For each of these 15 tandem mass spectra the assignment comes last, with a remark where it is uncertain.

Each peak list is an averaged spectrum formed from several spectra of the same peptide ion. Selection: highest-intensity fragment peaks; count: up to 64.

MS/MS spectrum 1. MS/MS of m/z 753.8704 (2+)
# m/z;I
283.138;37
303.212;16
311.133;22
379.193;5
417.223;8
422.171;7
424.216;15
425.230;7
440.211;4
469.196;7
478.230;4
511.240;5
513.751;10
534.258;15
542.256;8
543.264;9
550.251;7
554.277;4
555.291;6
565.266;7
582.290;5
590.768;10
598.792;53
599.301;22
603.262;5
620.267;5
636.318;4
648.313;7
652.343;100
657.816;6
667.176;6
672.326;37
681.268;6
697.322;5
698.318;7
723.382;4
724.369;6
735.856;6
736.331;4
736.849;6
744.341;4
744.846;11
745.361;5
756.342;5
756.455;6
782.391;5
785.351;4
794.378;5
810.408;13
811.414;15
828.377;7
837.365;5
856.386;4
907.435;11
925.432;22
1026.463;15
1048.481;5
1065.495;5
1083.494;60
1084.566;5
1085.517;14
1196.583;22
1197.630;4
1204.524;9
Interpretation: YFLGTDSAPHDKR - 99%
Modifications: none | Formula: C67H99N19O21 | Theoretical neutral mass: 1505.7263 Da | Order not fixed by the main ion series: H10-D11, K12-R13
Interpreted peaks:
- 283.14: a(2)
- 303.21: y(2)
- 311.13: b(2)
- 424.22: b(3)
- 478.23: PHDK internal
- 513.75: y(9)²⁺
- 542.26: y(10)²⁺
- 555.29: y(4)
- 582.29: b(5)
- 598.79: y(11)²⁺
- 599.30: y(11)²⁺+i
- 652.34: y(5)
- 657.82: b(12)-H2O²⁺
- 672.33: y(12)²⁺
- 697.32: b(6)
- 723.38: y(6)
- 744.85: parent-H2O²⁺
- 745.36: parent-NH3²⁺
- 810.41: y(7)
- 837.37: b(8)-H2O
- 907.44: y(8)-H2O
- 925.43: y(8)
- 1026.46: y(9)
- 1065.50: y(10)-H2O
- 1083.49: y(10)
- 1196.58: y(11)
- 1204.52: b(11)

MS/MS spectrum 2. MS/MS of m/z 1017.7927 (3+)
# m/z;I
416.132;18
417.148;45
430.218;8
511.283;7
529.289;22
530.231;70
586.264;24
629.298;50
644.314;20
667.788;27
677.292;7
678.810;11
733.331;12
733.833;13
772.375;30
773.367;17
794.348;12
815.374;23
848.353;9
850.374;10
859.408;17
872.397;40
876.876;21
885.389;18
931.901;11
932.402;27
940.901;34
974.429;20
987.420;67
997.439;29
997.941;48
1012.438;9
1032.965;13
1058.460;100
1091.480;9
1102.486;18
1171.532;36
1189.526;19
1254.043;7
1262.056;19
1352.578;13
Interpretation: VVSGSVDQSDQSYLDDGQIADGWVLTC[+57.0215]H - 99%
Modifications: carbamidomethylation on C27 | Formula: C129H195N35O49S | Theoretical neutral mass: 3050.3564 Da | Order not fixed by the main ion series: V1-S5, L14-D16, G17-Q18, T26-H28
Interpreted peaks:
- 416.13: DDGQ internal
- 417.15: y(3)
- 430.22: b(5)
- 511.28: b(6)-H2O
- 529.29: b(6)
- 530.23: y(4)
- 586.26: y(10)²⁺
- 629.30: y(5)
- 644.31: b(7)
- 678.81: y(12)²⁺
- 772.38: b(8)
- 773.37: b(8)+i
- 815.37: y(6)
- 850.37: y(15)²⁺
- 859.41: b(9)
- 872.40: y(7)
- 931.90: y(16)²⁺
- 974.43: b(10)
- 987.42: y(8)
- 1058.46: y(9)
- 1102.49: b(11)
- 1171.53: y(10)
- 1189.53: b(12)
- 1352.58: b(13)

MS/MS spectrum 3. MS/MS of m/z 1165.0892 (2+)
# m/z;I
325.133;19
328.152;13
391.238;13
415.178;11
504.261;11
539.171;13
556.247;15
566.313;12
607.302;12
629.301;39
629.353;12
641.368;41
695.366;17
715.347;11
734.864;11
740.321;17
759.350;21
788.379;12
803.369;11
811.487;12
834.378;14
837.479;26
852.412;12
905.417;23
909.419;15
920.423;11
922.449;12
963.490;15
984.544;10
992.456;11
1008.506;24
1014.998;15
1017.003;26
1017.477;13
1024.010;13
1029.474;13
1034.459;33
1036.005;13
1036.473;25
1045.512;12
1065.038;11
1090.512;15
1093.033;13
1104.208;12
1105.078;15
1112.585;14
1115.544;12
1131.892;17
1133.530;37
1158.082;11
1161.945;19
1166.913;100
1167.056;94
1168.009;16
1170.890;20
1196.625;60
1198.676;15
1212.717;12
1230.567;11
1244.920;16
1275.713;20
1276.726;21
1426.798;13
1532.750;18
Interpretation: VADELETFEVPDFPVPALANR - 90%
Modifications: none | Formula: C106H161N25O34 | Theoretical neutral mass: 2328.1638 Da | Order not fixed by the main ion series: A2-E4, L5-F8, P14-V15, P16-R21
Interpreted peaks:
- 415.18: b(4)
- 641.37: y(6)
- 837.48: y(8)
- 905.42: b(8)
- 984.54: y(9)
- 1034.46: b(9)
- 1115.54: y(20)²⁺
- 1133.53: b(10)
- 1196.63: y(11)
- 1230.57: b(11)

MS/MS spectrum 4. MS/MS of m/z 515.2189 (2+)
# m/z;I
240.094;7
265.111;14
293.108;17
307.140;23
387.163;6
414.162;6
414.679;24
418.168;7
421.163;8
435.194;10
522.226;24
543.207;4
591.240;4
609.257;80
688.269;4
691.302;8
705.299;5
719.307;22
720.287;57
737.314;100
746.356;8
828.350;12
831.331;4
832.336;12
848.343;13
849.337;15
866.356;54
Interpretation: YEQSSQC[+57.0215]K - 99%
Modifications: carbamidomethylation on C7 | Formula: C41H64N12O17S | Theoretical neutral mass: 1028.4233 Da | Order not fixed by the main ion series: C7-K8
Interpreted peaks:
- 265.11: a(2)
- 293.11: b(2)
- 307.14: y(2)
- 418.17: y(3)-NH3
- 421.16: b(3)
- 435.19: y(3)
- 522.23: y(4)
- 591.24: y(5)-H2O
- 609.26: y(5)
- 719.31: y(6)-H2O
- 720.29: y(6)-NH3
- 737.31: y(6)
- 848.34: y(7)-H2O
- 849.34: y(7)-NH3
- 866.36: y(7)

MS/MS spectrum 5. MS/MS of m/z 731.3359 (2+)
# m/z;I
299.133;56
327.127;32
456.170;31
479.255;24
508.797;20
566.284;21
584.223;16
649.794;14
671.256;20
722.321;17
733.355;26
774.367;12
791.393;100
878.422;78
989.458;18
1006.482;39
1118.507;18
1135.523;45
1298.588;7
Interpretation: YYEQSPQSFANK - 99%
Modifications: none | Formula: C66H92N16O22 | Theoretical neutral mass: 1460.6572 Da | Order not fixed by the main ion series: P6-Q7, F9-K12
Interpreted peaks:
- 299.13: a(2)
- 327.13: b(2)
- 456.17: b(3)
- 479.26: y(4)
- 566.28: y(5)
- 584.22: b(4)
- 649.79: y(11)²⁺
- 671.26: b(5)
- 722.32: parent-H2O²⁺
- 774.37: y(7)-NH3
- 791.39: y(7)
- 878.42: y(8)
- 989.46: y(9)-NH3
- 1006.48: y(9)
- 1118.51: y(10)-NH3
- 1135.52: y(10)
- 1298.59: y(11)

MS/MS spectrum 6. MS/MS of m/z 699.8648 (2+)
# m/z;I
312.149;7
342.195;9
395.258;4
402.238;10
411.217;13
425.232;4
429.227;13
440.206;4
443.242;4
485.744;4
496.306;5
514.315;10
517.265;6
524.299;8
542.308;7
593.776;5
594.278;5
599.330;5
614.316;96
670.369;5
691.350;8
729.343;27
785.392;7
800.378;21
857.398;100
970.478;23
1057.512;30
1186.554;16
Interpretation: VLESLGADPN[+0.9840]NIR - 95%; or VLESLGADPNN[+0.9840]IR - 5%
These differ only in where the modification sits.
Modifications: deamidation on N10 | Formula: C59H99N17O22 | Theoretical neutral mass: 1397.7151 Da | Order not fixed by the main ion series: V1-L2, N11-R13
Interpreted peaks (best match):
- 342.20: b(3)
- 402.24: y(3)
- 411.22: b(4)-H2O
- 429.23: b(4)
- 440.21: PN[+0.9840]NI internal
- 443.24: LESL internal
- 485.74: y(9)²⁺
- 514.32: a(5)
- 517.27: y(4)
- 524.30: b(5)-H2O
- 542.31: b(5)
- 593.78: y(11)²⁺
- 594.28: y(11)²⁺+i
- 599.33: b(6)
- 614.32: y(5)
- 670.37: b(7)
- 729.34: y(6)
- 785.39: b(8)
- 800.38: y(7)
- 857.40: y(8)
- 970.48: y(9)
- 1057.51: y(10)
- 1186.55: y(11)

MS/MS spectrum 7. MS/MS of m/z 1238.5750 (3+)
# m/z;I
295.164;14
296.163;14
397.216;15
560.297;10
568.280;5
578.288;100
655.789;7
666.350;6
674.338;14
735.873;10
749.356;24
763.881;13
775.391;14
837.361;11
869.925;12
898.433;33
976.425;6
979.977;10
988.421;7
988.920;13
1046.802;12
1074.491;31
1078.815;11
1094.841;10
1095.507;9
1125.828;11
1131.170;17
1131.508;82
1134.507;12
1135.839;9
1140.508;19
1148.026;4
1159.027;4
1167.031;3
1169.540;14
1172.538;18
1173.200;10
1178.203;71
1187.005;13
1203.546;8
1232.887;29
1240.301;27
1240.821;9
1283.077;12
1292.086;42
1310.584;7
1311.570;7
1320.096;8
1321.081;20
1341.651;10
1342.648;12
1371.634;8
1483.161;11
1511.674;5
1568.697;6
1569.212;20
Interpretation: YSPVLNTDDAYASQETYGPDGKPIGPPMGNPWIY - 90%
Modifications: none | Formula: C169H241N39O54S | Theoretical neutral mass: 3712.7032 Da | Order not fixed by the main ion series: Y1-L5, D8-A12, Q14-T16, P19-D20, G21-K22, P23-I24, P26-M28, P31-W32, I33-Y34
Interpreted peaks:
- 295.16: y(2)
- 397.22: PWI internal
- 560.30: b(5)
- 578.29: y(4)
- 674.34: b(6)
- 749.36: y(6)
- 763.88: y(14)²⁺
- 775.39: b(7)
- 869.93: y(16)²⁺
- 898.43: y(17)²⁺
- 979.98: y(18)²⁺
- 988.42: b(9)-NH3
- 1074.49: y(9)
- 1131.51: y(10)
- 1159.03: y(21)²⁺
- 1187.01: b(22)²⁺
- 1232.89: parent-NH3³⁺
- 1283.08: b(24)-H2O²⁺
- 1292.09: b(24)²⁺
- 1310.58: b(12)
- 1311.57: b(25)-H2O²⁺
- 1341.65: y(12)
- 1342.65: y(12)+i
- 1483.16: b(28)²⁺
- 1511.67: b(29)²⁺
- 1568.70: b(30)²⁺
- 1569.21: y(29)-NH3²⁺

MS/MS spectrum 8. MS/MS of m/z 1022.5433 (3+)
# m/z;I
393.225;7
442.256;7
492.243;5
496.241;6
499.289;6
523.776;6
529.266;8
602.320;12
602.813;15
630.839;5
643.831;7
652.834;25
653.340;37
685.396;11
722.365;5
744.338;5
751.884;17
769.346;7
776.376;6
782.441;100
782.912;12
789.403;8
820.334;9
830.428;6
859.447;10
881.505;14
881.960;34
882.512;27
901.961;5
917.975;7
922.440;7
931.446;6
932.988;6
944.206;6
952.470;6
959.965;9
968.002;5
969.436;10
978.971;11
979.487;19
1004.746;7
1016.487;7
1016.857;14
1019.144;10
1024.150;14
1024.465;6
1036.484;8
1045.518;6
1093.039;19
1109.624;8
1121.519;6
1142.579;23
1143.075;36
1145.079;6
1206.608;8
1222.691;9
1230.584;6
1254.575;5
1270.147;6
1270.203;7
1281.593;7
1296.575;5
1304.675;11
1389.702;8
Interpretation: VN[+0.9840]GQKPPPALEATPTPDELDLVPVSNLPR - 80%; or VNGQ[+0.9840]KPPPALEATPTPDELDLVPVSNLPR - 5%
These differ only in where the modification sits.
Interpreted peaks (best match):
- 499.29: y(4)
- 602.32: b(12)²⁺
- 602.81: b(12)²⁺+i
- 643.83: b(13)-H2O²⁺
- 652.83: b(13)²⁺
- 653.34: b(13)²⁺+i
- 685.40: y(6)
- 722.37: b(7)
- 751.88: b(15)²⁺
- 782.44: y(7)
- 881.51: y(8)
- 922.44: b(18)²⁺
- 978.97: b(19)²⁺
- 979.49: b(19)²⁺+i
- 1016.49: parent-H2O³⁺
- 1016.86: parent-NH3³⁺
- 1036.48: b(20)²⁺
- 1093.04: b(21)²⁺
- 1109.62: y(10)
- 1142.58: b(22)²⁺
- 1143.08: b(22)²⁺+i
- 1222.69: y(11)
- 1304.68: b(13)

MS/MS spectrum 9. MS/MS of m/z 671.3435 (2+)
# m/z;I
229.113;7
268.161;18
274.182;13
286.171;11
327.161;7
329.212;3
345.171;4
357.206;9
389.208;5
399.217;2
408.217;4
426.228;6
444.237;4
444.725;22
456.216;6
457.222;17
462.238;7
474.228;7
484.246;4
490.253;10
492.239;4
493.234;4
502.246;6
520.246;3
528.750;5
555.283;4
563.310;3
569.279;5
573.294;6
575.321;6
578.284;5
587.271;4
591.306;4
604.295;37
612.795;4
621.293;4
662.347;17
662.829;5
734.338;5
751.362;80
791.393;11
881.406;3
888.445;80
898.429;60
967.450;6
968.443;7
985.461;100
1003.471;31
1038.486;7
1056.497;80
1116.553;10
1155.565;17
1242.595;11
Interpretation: VSVASFFNTDVR - 99%
Modifications: none | Formula: C60H92N16O19 | Theoretical neutral mass: 1340.6725 Da | Order not fixed by the main ion series: V11-R12
Interpreted peaks:
- 268.16: b(3)-H2O
- 274.18: y(2)
- 286.17: b(3)
- 329.21: a(4)
- 345.17: SVAS internal
- 357.21: b(4)
- 389.21: y(3)
- 426.23: b(5)-H2O
- 444.24: b(5)
- 490.25: y(4)
- 493.23: y(8)²⁺
- 520.25: y(9)-NH3²⁺
- 528.75: y(9)²⁺
- 563.31: a(6)
- 569.28: y(10)-H2O²⁺
- 573.29: b(6)-H2O
- 578.28: y(10)²⁺
- 587.27: y(5)-NH3
- 591.31: b(6)
- 604.30: y(5)
- 612.80: y(11)-H2O²⁺
- 662.83: parent-NH3²⁺
- 734.34: y(6)-NH3
- 751.36: y(6)
- 881.41: y(7)-NH3
- 898.43: y(7)
- 967.45: y(8)-H2O
- 968.44: y(8)-NH3
- 985.46: y(8)
- 1038.49: y(9)-H2O
- 1056.50: y(9)
- 1155.57: y(10)
- 1242.60: y(11)

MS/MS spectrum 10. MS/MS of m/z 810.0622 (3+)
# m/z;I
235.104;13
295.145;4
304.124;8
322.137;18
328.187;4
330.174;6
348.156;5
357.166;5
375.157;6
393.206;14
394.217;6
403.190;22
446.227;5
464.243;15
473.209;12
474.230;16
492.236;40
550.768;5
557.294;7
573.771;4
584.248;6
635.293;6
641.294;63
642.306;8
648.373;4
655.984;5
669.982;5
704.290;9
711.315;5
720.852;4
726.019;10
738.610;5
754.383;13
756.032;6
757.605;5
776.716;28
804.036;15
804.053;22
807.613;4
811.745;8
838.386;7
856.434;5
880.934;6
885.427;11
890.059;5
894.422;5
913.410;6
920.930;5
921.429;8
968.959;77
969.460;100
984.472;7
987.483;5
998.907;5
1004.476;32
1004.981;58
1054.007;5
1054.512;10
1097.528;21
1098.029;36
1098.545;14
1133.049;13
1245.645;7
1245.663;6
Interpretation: YASVAPGSGADHAPVFFIPAPHGY - 90%
Modifications: none | Formula: C115H158N28O31 | Theoretical neutral mass: 2427.1648 Da | Order not fixed by the main ion series: P6-F17, P19-A20, P21-Y24
Interpreted peaks:
- 235.10: b(2)
- 295.15: FF internal
- 304.12: b(3)-H2O
- 322.14: b(3)
- 403.19: b(4)-H2O
- 464.24: a(5)
- 473.21: y(4)
- 474.23: b(5)-H2O
- 492.24: b(5)
- 641.29: y(6)
- 642.31: y(6)+i
- 754.38: y(7)
- 804.05: parent-H2O³⁺
- 885.43: b(18)-H2O²⁺
- 894.42: b(18)²⁺
- 968.96: y(19)²⁺
- 969.46: b(20)-H2O²⁺
- 1004.48: y(20)²⁺
- 1004.98: y(20)²⁺+i
- 1054.01: y(21)²⁺
- 1054.51: y(21)²⁺+i
- 1097.53: y(22)²⁺
- 1098.03: y(22)²⁺+i
- 1098.55: y(22)²⁺+2i
- 1133.05: y(23)²⁺

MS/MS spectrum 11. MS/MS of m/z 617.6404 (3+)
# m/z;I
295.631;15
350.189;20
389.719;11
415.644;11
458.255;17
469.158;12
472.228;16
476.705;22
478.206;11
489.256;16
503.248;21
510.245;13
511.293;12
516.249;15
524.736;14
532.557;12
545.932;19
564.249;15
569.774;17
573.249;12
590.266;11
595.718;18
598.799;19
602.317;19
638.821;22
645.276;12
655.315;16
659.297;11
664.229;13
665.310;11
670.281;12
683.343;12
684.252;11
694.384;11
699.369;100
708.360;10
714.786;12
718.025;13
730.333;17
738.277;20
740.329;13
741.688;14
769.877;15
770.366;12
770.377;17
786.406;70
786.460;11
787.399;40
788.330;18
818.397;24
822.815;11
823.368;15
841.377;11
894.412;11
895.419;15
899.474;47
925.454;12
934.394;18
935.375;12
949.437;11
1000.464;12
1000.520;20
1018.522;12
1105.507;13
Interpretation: YGAQC[+57.0215]TGITLSPVQAER - 90%
Modifications: carbamidomethylation on C5 | Formula: C78H127N23O27S | Theoretical neutral mass: 1849.8992 Da | Order not fixed by the main ion series: Y1-G7, Q14-R17
Interpreted peaks:
- 350.19: y(6)²⁺
- 503.25: y(4)
- 602.32: y(5)
- 664.23: b(6)-NH3
- 699.37: y(6)
- 738.28: b(7)
- 786.41: y(7)
- 787.40: y(7)+i
- 899.47: y(8)
- 934.39: b(9)-H2O
- 935.38: b(9)-NH3
- 1000.52: y(9)

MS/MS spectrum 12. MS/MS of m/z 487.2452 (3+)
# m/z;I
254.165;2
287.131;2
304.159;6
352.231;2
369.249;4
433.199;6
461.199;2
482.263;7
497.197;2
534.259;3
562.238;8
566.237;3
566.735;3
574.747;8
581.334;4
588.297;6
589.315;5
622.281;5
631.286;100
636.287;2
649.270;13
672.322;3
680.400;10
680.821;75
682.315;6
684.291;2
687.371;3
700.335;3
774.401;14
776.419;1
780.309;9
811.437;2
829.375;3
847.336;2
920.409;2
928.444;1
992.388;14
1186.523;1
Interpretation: VVLRPDMSEEER - 99%
Modifications: none | Formula: C60H102N18O22S | Theoretical neutral mass: 1458.7137 Da | Order not fixed by the main ion series: P5-D6, E11-R12
Interpreted peaks:
- 287.13: y(2)-NH3
- 304.16: y(2)
- 433.20: y(3)
- 482.26: LRPD internal
- 562.24: y(4)
- 566.24: y(9)-NH3²⁺
- 566.74: y(9)-NH3²⁺+i
- 574.75: y(9)²⁺
- 622.28: y(10)-H2O²⁺
- 631.29: y(10)²⁺
- 649.27: y(5)
- 680.40: b(6)
- 680.82: y(11)²⁺
- 780.31: y(6)
- 811.44: b(7)
- 992.39: y(8)

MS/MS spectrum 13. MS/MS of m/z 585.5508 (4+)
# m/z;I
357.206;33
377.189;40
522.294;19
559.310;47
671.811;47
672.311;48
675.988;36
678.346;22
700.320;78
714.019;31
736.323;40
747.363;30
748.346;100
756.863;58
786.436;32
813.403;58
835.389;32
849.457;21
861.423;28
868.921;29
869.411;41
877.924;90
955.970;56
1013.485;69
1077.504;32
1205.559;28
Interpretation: TVLDGVELLGHQDTLYAHAMR - 99%
Modifications: none | Formula: C102H163N29O32S | Theoretical neutral mass: 2338.1740 Da | Order not fixed by the main ion series: T1-L3, G5-E7, D13-T14, Y16-H18, A19-R21
Interpreted peaks:
- 377.19: y(3)
- 671.81: y(11)²⁺
- 672.31: y(11)²⁺+i
- 675.99: y(18)³⁺
- 700.32: y(12)²⁺
- 748.35: y(6)
- 756.86: y(13)²⁺
- 813.40: y(14)²⁺
- 861.42: y(7)
- 955.97: y(17)²⁺
- 1013.49: y(18)²⁺
- 1077.50: y(9)
- 1205.56: y(10)

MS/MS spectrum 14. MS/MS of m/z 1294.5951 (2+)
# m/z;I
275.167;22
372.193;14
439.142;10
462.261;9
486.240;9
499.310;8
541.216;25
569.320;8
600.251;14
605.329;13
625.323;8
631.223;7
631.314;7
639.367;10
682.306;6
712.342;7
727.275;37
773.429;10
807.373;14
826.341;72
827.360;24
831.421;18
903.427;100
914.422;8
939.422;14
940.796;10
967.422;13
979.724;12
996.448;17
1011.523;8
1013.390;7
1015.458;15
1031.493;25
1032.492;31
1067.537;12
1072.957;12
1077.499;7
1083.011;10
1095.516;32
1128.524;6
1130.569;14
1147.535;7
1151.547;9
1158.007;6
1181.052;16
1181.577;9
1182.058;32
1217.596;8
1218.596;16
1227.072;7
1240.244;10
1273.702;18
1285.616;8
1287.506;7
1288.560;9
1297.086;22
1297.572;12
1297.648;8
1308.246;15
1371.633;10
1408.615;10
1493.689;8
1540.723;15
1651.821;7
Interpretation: YVIAMGAC[+57.0215]TITGGMFSTDSYSTVR - 90%
Modifications: carbamidomethylation on C8 | Formula: C111H174N28O37S3 | Theoretical neutral mass: 2587.1757 Da | Order not fixed by the main ion series: Y1-T9, I10-F15, S16-D18, S21-R24
Interpreted peaks:
- 462.26: y(4)
- 625.32: y(5)
- 712.34: y(6)
- 939.42: a(9)
- 967.42: b(9)
- 1015.46: y(9)
- 1408.62: b(14)-H2O

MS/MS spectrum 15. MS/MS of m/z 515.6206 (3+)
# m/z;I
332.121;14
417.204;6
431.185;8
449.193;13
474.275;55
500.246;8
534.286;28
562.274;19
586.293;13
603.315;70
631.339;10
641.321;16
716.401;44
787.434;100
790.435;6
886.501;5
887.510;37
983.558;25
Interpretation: VFDSLPVAIEWLR - 99%
Modifications: none | Formula: C74H113N17O19 | Theoretical neutral mass: 1543.8399 Da | Order not fixed by the main ion series: V1-S4, W11-R13
Interpreted peaks:
- 431.19: b(4)-H2O
- 449.19: b(4)
- 474.28: y(3)
- 500.25: AIEW internal
- 534.29: a(5)
- 562.27: b(5)
- 586.29: y(4)-NH3
- 603.32: y(4)
- 641.32: b(6)-H2O
- 716.40: y(5)
- 787.43: y(6)
- 886.50: y(7)
- 983.56: y(8)

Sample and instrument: The sample under study is from Zea mays. The spectra were recorded with CID fragmentation.